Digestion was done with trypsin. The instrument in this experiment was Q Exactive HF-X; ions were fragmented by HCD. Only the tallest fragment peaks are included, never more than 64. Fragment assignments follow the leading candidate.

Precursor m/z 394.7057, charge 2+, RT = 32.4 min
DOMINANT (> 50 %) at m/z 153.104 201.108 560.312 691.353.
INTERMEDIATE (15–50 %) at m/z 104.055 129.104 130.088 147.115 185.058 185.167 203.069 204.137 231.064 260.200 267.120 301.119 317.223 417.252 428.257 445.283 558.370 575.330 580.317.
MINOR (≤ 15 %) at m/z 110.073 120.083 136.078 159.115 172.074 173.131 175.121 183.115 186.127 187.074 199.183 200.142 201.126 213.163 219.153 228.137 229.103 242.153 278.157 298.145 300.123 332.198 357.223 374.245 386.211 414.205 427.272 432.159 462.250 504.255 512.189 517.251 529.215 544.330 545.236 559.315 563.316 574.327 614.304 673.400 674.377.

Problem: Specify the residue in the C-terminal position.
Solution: The residue is lysine (K).

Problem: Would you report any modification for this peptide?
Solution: None to report.

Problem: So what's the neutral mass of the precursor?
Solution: Subtract 1.00728 from the m/z and multiply the result by 2: 787.397 Da.

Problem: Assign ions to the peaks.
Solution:
147.115,y1
260.200,y2
374.245,y3
560.312,y5
691.353,y6
229.103,b2
529.215,b5
129.104,y1-H2O
130.088,y1-NH3
512.189,b5-NH3
201.108,a2
301.119,internal GEN
414.205,internal GENL
432.159,internal MGEN
104.055,immonium M

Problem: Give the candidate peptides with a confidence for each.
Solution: PMGENLK
Estimated confidence: secure, 99%
Next best: -

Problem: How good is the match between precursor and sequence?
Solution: The theoretical value, m/z 394.7022, yields a relative error of +8.9 ppm.

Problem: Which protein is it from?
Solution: 2,3-bisphosphoglycerate-dependent phosphoglycerate mutase (gpmA, A0A2R8A334, Carnobacterium divergens), residues 146 to 152; number of other genes with the same peptide: 1.

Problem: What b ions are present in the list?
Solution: b2 and b5.

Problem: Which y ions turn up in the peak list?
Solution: y1, y2, y3, y5 and y6.